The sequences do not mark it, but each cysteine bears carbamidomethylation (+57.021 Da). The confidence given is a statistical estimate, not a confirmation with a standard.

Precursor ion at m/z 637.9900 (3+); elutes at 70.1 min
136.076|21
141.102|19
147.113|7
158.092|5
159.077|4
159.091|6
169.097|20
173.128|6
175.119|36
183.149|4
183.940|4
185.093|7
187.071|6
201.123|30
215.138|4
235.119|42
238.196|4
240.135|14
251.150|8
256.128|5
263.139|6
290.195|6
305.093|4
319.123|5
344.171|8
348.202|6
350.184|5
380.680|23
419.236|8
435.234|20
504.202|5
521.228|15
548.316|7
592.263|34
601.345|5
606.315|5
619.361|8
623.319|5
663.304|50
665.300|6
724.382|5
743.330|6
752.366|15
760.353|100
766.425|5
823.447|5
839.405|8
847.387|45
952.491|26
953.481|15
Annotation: 175.119 (y1 +R), 521.228 (y3 +CW), 592.263 (y4 +A), 663.304 (y5 +A), 760.353 (y6 +P), 380.680 (y6(2+)), 847.387 (y7 +S), 201.123 (b2 +LS), 435.234 (b4 +PH), 548.316 (b5 +L), 619.361 (b6 +A), 766.425 (b7 +F), 823.447 (b8 +G), 952.491 (b9 +E), 158.092 (y1-NH3), 344.171 (y2-NH3), 504.202 (y3-NH3), 743.330 (y6-NH3), 601.345 (b6-H2O), 173.128 (a2), 141.102 (int(PA-CO)), 159.077 (int(GE-CO)), 169.097 (int(PA)), 185.093 (int(SP)), 187.071 (int(GE)), 235.119 (int(PH)), 240.135 (int(PAA)), 251.150 (int(HL)), 256.128 (int(SPA)), 348.202 (int(PHL)), 159.091 (immonium W)
Proposed peptide: LSPHLAFGEISPAACWR
Probability correct: 0.99
Mass error: +1.1 ppm | Bonds covered: 13 of 16 | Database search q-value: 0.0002 | Protein match: Deoxyribodipyrimidine photo-lyase (SAMN04488557_1080, A0A1I7N270) | Protein positions: 242-258

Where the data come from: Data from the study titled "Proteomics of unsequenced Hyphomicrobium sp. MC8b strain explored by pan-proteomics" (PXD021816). Sample from Hyphomicrobium sp. MC8b. Experimental condition: strain: MC8b; material: cells; medium: mineral minimal medium; time: exponential phase; genome: PRJEB40967. The peptides result from digestion with trypsin. The data come from Q Exactive HF.